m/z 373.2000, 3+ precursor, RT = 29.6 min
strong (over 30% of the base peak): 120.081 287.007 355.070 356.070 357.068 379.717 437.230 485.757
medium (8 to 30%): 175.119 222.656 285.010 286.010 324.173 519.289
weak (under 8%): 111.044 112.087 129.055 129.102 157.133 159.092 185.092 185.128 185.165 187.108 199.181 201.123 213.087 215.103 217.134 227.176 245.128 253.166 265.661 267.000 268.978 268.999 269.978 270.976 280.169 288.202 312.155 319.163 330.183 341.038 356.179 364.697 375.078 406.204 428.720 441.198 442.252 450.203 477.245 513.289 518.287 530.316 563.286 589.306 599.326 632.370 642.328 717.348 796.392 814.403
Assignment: FPDVEAQRR (prob. 0.90)
PTMs: none
Formula: C48H76N16O15
Calculated monoisotopic mass: 1116.5676 Da
Mass error: +9.4 ppm
Explained intensity: 45%
Protein match: tRNA wybutosine-synthesizing protein 4 (LCMT2, O60294)
Observed mass: 1116.578 Da
Peaks accounted for: 175.119 -> y1, 530.316 -> y4, 265.661 -> y4 2+, 330.183 -> y5 2+, 379.717 -> y6 2+, 437.230 -> y7 2+, 485.757 -> y8 2+, 324.173 -> y8 3+, 245.128 -> b2, 442.252 -> y3-NH3, 513.289 -> y4-NH3, 642.328 -> y5-NH3, 428.720 -> y7-NH3 2+, 477.245 -> y8-NH3 2+, 217.134 -> a2, 312.155 -> internal PDV, 441.198 -> internal PDVE, 112.087 -> immonium R-NH3, 120.081 -> immonium F

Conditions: Source species: Homo sapiens. Digested with trypsin. Fragmentation technique: HCD.